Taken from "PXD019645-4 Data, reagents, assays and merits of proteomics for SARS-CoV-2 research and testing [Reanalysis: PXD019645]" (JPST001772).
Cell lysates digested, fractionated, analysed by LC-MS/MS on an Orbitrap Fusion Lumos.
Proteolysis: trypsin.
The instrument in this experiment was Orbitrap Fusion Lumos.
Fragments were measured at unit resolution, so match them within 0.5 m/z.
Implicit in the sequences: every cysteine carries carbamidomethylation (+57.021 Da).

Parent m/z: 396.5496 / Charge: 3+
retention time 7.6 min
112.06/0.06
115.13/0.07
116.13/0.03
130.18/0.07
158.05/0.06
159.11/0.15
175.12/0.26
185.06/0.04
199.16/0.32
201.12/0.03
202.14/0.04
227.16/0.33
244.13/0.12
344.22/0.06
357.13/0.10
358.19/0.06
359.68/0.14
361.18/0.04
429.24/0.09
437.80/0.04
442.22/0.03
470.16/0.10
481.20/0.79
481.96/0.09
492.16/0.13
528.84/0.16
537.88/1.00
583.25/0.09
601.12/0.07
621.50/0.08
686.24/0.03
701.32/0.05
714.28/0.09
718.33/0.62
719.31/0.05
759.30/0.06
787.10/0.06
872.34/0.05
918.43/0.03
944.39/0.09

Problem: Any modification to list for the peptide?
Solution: No modification to report.

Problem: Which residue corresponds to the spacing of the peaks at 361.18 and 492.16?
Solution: The observed gap, 130.98, agrees with the residue mass of methionine (M), 131.04.

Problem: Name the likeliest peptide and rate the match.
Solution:
* LLSRPEMWR (99%)

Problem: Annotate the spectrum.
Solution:
175.12  y1
361.18  y2
492.16  y3
718.33  y5
359.68  y5^2+
437.80  y6^2+
481.20  y7^2+
537.88  y8^2+
227.16  b2
470.16  b4
158.05  y1-NH3
344.22  y2-NH3
701.32  y5-NH3
944.39  y7-NH3
528.84  y8-H2O^2+
199.16  a2
159.11  immonium W
719.31  y5 M+1

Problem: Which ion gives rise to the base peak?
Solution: m/z 537.88, ion y8^2+, the last 8 residues (LSRPEMWR), charge 2+.